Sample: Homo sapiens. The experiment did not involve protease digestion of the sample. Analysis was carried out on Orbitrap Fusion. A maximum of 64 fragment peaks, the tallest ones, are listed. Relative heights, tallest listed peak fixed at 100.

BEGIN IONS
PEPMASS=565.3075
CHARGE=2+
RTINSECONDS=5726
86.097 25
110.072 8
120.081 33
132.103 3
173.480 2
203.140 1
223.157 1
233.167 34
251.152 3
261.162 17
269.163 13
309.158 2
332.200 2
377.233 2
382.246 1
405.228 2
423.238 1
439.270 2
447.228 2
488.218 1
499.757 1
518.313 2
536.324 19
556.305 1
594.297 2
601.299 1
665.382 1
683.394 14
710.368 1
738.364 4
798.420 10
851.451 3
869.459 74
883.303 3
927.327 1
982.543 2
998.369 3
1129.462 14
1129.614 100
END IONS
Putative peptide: FIADFPGLHL [0.99]
Formula: C56H80N12O13
Monoisotopic mass: 1128.5968 Da
Error: +3.2 ppm
Explained intensity: 90%
Bond coverage: 9 of 9
Protein match: Vitamin K-dependent gamma-carboxylase (GGCX, P38435)
Residues: 531-540
Taxon: Homo sapiens
Precursor neutral mass: 1128.600 Da
Ions assigned:
| m/z | ion |
|---|---|
| 86.097 | L/I immonium |
| 110.072 | H immonium |
| 120.081 | F immonium |
| 132.103 | y1+ |
| 233.167 | a2+ |
| 251.152 | y2-H2O+ |
| 261.162 | b2+ |
| 269.163 | y2+ |
| 332.200 | b3+ |
| 382.246 | y3+ |
| 405.228 | int PGLH |
| 439.270 | y4+ |
| 447.228 | b4+ |
| 536.324 | y5+ |
| 556.305 | precursor-H2O++ |
| 594.297 | b5+ |
| 683.394 | y6+ |
| 798.420 | y7+ |
| 851.451 | y8-H2O+ |
| 869.459 | y8+ |
| 982.543 | y9+ |
| 1129.614 | precursor+ |